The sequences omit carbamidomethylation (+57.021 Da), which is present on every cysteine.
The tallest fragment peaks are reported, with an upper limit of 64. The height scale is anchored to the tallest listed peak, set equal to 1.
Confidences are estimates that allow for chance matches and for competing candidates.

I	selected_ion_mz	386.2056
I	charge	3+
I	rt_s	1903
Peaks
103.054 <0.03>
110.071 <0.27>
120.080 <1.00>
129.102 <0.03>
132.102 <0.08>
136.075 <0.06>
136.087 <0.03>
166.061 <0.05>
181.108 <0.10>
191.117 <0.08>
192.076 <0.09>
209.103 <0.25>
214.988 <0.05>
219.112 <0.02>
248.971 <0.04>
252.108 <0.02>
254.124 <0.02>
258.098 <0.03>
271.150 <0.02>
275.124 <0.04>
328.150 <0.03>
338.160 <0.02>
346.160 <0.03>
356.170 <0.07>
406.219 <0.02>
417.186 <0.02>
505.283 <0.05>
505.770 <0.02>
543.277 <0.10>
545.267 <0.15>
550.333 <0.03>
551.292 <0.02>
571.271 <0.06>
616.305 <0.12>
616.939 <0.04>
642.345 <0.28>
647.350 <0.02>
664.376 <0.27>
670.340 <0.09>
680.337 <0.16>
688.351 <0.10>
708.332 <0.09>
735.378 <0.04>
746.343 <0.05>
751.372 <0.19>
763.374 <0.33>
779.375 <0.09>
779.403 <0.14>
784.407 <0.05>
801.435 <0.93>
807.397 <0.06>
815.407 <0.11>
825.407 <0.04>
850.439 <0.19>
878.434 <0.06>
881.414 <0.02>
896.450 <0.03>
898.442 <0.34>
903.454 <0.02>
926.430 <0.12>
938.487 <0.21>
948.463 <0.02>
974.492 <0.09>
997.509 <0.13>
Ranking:
1. FAHHNRYVL: 99%
Modifications: none
Monoisotopic mass: 1155.5938 Da
Explained intensity: 63%
Backbone bonds with an ion: 7 of 8
Protein match: Tyrosine-protein kinase Fes/Fps (FES, P07332)
Location: 180-188
Measured neutral mass: 1155.595 Da
Explained peaks: 110.071 immonium H, 120.080 immonium F, 132.102 y1+, 136.075 immonium Y, 181.108 internal-AH-CO, 191.117 a2+, 209.103 internal-AH, 219.112 b2+, 252.108 internal-HN, 271.150 internal-NR, 275.124 internal-HH, 338.160 b3-H2O+, 346.160 internal-AHH, 356.170 b3+, 545.267 internal-HHNR, 550.333 y4+, 571.271 internal-HNRY, 647.350 y5-NH3+, 664.376 y5+, 735.378 a6+, 746.343 b6-NH3+, 763.374 b6+, 784.407 y6-NH3+, 801.435 y6+, 898.442 a7+, 926.430 b7+, 938.487 y7+

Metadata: No enzymatic digestion preceded the measurement of these peptides. MS/MS acquired on Orbitrap Fusion Lumos.